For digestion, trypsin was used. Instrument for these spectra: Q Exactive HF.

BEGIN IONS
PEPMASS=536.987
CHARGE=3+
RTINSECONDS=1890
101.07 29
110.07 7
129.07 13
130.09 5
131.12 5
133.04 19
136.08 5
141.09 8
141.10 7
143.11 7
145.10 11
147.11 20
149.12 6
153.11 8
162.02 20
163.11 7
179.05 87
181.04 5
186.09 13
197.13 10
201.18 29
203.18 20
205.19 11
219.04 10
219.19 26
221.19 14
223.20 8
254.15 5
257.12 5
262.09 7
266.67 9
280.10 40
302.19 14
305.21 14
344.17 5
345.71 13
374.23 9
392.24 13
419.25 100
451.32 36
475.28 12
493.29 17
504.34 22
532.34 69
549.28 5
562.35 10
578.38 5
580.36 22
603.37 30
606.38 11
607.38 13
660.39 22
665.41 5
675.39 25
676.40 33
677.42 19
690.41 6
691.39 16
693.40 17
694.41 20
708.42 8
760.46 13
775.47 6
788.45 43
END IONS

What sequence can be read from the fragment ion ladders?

The precursor sits at m/z 536.987 with charge 3+, so the neutral mass is 1607.939 Da.

Start at 19.018 (water plus a proton) and follow the y series from the C-terminus:
y1 451.32: +432.30 = K(+304.21)
y2 580.36: +129.04 = E
y3 708.42: +128.06 = Q
Between the last y ion and the whole peptide (MH+): 900.53 = an unresolved gap

b series | from N-terminus | start H+ (1.007):
b1 419.25: +418.24 = N with the terminal +304.21
b2 532.34: +113.09 = L/I
b3 603.37: +71.03 = A
b4 660.39: +57.02 = G
b5 788.45: +128.06 = Q

The complement of y 708.42 lies 113.08 from b 788.45: L/I

The sequence assigned to this spectrum is (itraq8)-NIAGQIQEK(itraq8), and its computed mass is 1607.946 Da. Telling L from I takes more than these masses.

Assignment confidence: 99%
Fragment ions:
101.07 immonium Q
257.12 int(AGQ)
305.21 cleaved tag
345.71 y3-H2O²⁺
419.25 b1
451.32 y1
475.28 y5²⁺
504.34 a2
532.34 b2
562.35 y2-H2O
580.36 y2
603.37 b3
660.39 b4
690.41 y3-H2O
691.39 y3-NH3
708.42 y3
760.46 a5
788.45 b5